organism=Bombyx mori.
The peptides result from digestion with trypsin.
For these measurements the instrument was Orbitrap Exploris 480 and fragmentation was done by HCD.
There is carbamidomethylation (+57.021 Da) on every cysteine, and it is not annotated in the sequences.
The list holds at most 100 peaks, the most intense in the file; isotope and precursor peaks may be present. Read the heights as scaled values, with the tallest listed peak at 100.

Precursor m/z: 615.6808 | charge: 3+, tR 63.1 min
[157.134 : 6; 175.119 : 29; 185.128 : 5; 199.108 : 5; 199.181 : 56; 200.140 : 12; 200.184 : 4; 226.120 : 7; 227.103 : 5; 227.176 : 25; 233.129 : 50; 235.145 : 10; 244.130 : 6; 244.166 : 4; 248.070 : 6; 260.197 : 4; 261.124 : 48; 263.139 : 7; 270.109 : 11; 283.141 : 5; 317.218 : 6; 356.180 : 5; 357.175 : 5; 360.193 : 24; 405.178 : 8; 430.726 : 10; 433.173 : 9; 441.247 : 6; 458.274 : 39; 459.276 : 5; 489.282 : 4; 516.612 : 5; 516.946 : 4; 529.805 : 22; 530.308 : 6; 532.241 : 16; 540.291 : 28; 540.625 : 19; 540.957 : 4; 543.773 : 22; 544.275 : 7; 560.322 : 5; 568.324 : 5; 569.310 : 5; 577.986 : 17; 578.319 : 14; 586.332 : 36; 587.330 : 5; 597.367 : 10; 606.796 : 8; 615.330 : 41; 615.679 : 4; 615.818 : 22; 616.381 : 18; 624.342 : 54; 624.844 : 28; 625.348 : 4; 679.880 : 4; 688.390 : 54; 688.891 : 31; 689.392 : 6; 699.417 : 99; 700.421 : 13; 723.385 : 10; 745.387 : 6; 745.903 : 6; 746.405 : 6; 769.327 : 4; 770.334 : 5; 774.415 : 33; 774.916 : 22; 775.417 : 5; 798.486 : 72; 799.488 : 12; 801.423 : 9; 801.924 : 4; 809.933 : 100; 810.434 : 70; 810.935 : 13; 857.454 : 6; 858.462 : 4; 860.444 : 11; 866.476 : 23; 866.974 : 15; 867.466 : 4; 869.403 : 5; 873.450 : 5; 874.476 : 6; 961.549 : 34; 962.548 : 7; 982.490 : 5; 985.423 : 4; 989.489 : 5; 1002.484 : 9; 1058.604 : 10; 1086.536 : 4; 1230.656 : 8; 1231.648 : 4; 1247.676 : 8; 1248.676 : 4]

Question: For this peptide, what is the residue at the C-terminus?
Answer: The residue is arginine (R).

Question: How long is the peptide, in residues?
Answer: A total of 16 residues.

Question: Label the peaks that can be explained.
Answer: y1 (175.12), y7 (874.48), y10 (1247.68), y10 2+ (624.34), y11 2+ (688.39), y12 2+ (745.90), y13 2+ (774.42), y13 3+ (516.61), y14 2+ (809.93), y14 3+ (540.29), y15 2+ (866.48), y15 3+ (577.99), b2 (227.18), y7-NH3 (857.45), y10-NH3 (1230.66), y11-NH3 2+ (679.88), y14-NH3 2+ (801.42), a2 (199.18), precursor 3+ (615.68), a2 iso1 (200.18), y13 3+ iso1 (516.95), y14 3+ iso1 (540.63), y14 3+ iso2 (540.96), y15 3+ iso1 (578.32), y10 2+ iso1 (624.84), y10 2+ iso2 (625.35), y11 2+ iso1 (688.89), y11 2+ iso2 (689.39), y12 2+ iso1 (746.41), y13 2+ iso1 (774.92), y13 2+ iso2 (775.42), y14-NH3 2+ iso1 (801.92), y14 2+ iso1 (810.43), y14 2+ iso2 (810.94), y7-NH3 iso1 (858.46), y15 2+ iso1 (866.97), y10 iso1 (1248.68)

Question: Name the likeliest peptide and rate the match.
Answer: ILAGDKPYITAEELRR (prob. 0.99)
Probably mixed in: NIEQELEQAR, charge 2, m/z 615.31; its peaks: b3 (357.18), y6 (745.39), y7 (873.45), y8 (1002.48)